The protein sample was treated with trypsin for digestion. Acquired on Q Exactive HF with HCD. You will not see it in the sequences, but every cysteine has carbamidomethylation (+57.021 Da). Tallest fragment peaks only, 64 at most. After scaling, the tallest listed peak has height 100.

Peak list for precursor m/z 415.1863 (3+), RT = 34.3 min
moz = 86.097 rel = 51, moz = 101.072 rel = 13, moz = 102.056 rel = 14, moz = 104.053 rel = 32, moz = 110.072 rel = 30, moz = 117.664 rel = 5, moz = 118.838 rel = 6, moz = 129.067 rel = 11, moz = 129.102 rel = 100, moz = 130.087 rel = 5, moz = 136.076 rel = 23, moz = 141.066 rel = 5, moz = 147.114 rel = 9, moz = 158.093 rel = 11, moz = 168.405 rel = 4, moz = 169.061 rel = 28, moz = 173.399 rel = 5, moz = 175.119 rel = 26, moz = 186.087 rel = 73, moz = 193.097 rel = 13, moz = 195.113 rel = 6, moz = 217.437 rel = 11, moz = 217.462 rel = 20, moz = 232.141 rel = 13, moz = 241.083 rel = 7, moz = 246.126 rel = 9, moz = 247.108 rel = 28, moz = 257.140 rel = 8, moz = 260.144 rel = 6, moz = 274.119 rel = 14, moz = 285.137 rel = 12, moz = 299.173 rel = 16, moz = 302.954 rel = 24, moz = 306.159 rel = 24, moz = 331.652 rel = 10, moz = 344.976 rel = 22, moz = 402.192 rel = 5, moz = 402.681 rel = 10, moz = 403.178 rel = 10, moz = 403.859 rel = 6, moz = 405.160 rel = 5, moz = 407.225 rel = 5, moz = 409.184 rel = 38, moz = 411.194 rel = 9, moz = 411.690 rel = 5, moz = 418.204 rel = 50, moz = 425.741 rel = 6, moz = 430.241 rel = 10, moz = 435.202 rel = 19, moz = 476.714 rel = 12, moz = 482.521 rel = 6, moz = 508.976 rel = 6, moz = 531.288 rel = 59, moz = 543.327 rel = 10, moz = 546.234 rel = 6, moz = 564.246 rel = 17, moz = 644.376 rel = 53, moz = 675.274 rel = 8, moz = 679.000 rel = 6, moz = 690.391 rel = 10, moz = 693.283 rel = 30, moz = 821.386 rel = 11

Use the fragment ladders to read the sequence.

In neutral form, the 3+ precursor at m/z 415.1863 has a mass of 1242.537 Da.

The y series is read from the C-terminus and starts from water plus a proton (19.018):
y1 175.119: +156.101 = R
y2 306.159: +131.040 = M
y3 435.202: +129.043 = E
y4 564.246: +129.044 = E
y5 693.283: +129.037 = E
y6 821.386: +128.103 = K
Remaining mass between the last y ion and MH+: 422.16 = an unassigned stretch

So far the sequence reads [422.16]KEEEMR, with masses in place of the unread parts.

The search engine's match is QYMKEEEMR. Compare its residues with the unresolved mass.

422.16 Da is QYM, whose residues add up to 422.162.
Peptide mass: 1242.537 Da (calculated).

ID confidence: very high
Annotation: 101.072 (a1), 102.056 (Imm-E), 104.053 (Imm-M), 136.076 (Imm-Y), 158.093 (y1-NH3), 175.119 (y1), 274.119 (b2-H2O), 306.159 (y2), 331.652 (b5-H2O 2+), 402.192 (y6-H2O 2+), 402.681 (y6-NH3 2+), 405.160 (b3-H2O), 409.184 (p-H2O 3+), 411.194 (y6 2+), 435.202 (y3), 476.714 (y7 2+), 546.234 (y4-H2O), 564.246 (y4), 675.274 (y5-H2O), 693.283 (y5), 821.386 (y6)